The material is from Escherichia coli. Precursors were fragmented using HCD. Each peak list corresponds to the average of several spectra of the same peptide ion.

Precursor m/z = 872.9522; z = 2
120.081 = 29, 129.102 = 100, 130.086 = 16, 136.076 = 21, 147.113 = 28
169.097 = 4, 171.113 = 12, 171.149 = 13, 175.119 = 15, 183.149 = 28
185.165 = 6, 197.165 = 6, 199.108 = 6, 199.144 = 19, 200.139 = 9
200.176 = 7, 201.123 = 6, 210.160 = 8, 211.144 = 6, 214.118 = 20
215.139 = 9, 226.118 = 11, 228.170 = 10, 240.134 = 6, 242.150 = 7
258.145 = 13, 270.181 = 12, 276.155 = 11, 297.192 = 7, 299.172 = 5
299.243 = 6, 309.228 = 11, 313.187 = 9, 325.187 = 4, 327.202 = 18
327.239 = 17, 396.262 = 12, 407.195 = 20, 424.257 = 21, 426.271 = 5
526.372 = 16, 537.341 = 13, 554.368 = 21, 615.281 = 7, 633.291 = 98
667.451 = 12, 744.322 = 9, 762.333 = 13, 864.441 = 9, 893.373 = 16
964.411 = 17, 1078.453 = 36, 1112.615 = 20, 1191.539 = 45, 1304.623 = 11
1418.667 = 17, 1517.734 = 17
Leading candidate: KVVNIINAMEPEMEK - very high, 99%
Modifications: none
Formula: C75H129N19O24S2
Bond coverage: 12 of 14
Protein: Protein translocase subunit SecA (secA, P10408)
Residues the ladder does not order: K1-V2, P11-E12
Peak assignments:
ion	m/z
y1	147.113
y2	276.155
y3	407.195
y5	633.291
y6	762.333
y7	893.373
y8	964.411
y9	1078.453
y10	1191.539
y11	1304.623
y12	1418.667
y13	1517.734
b2	228.170
b3	327.239
b5	554.368
b6	667.451
b10	1112.615
y1-H2O	129.102
y1-NH3	130.086
y2-H2O	258.145
y5-H2O	615.281
y6-H2O	744.322
b2-H2O	210.160
b2-NH3	211.144
b3-H2O	309.228
b4-NH3	424.257
b5-NH3	537.341
a2	200.176
a3	299.243
a5	526.372
precursor-NH3^2	864.441
VV-CO internal	171.149
VV internal	199.144
VN internal	214.118
INA internal	299.172
VVN internal	313.187
VNI internal	327.202
VVNI internal	426.271